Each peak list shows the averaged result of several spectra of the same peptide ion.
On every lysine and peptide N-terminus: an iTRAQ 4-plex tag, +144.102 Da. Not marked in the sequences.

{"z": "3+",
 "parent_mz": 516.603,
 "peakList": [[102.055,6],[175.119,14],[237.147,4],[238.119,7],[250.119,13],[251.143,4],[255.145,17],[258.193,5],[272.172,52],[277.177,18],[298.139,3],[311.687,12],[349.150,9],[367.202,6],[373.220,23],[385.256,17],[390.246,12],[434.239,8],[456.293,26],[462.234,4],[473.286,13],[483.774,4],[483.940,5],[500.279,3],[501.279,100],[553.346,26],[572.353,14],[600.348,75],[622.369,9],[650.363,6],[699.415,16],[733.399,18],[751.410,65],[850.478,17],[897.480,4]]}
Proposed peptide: LDQVVES(+79.97)PAIPR
Conf.: 0.99
Could also be: none close
Molecular formula: C62[13C]3H111N17[15N]O23P
Share of listed intensity explained: 84%
Cleavages seen: 10 of 11
Order not shown by the fragments: E6-S7
Identified fragments:
* 175.119 = y1+ +R
* 272.172 = y2+ +P
* 385.256 = y3+ +I
* 456.293 = y4+ +A
* 553.346 = y5+ +P
* 277.177 = y5++
* 258.193 = b1+ +L
* 373.220 = b2+ +D
* 501.279 = b3+ +Q
* 600.348 = b4+ +V
* 699.415 = b5+ +V
* 255.145 = y2-NH3+
* 622.369 = y6-H3PO4+
* 311.687 = y6-H3PO4++
* 751.410 = y7-H3PO4+
* 850.478 = y8-H3PO4+
* 897.480 = b7-H3PO4+
* 473.286 = a3+
* 572.353 = a4+
* 483.940 = precursor-H3PO4+++
* 102.055 = E immonium

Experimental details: Sample species: Plasmodium falciparum. Fragmentation by HCD.